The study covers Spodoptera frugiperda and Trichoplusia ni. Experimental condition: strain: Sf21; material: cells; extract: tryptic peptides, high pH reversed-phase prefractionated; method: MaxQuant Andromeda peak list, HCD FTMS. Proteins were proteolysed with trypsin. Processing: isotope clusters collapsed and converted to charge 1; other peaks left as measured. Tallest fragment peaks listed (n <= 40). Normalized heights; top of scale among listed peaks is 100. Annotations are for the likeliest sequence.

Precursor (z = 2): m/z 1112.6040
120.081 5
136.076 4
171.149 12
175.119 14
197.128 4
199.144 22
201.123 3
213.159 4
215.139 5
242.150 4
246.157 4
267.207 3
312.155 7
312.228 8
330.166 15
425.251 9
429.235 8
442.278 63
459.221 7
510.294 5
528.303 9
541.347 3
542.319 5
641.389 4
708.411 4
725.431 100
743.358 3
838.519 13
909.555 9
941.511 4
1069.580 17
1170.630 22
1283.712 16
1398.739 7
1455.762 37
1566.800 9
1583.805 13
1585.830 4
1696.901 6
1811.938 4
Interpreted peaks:
* 725.431 = y_7
* 442.278 = y_4
* 1455.762 = y_14
* 199.144 = b_2
* 1170.630 = y_11
* 1069.580 = y_10
* 1283.712 = y_12
* 330.166 = int. LTD
* 175.119 = y_1
* 838.519 = y_8
* 1583.805 = y_15
* 171.149 = a_2
* 1566.800 = y_15-NH3
* 528.303 = b_5
* 909.555 = y_9
* 425.251 = y_4-NH3
* 429.235 = int. VLTD
* 312.228 = b_3
* 312.155 = int. LTD-H2O
* 1398.739 = y_13
* 1696.901 = y_16
* 215.139 = int. LT
* 510.294 = b_5-H2O
* 1811.938 = y_17
* 197.128 = int. VP
* 242.150 = int. LQ
* 213.159 = int. VL
* 246.157 = y_2
* 708.411 = y_7-NH3
* 641.389 = b_6
* 541.347 = y_5
Hits: {"VVLTDLQGDLTC[Carbamidomethyl]ALPSVPVAR": "secure, 99%"}
Precursor mass error: +0.1 ppm; Intensity explained: 92%; Backbone bonds with an ion: 17 of 20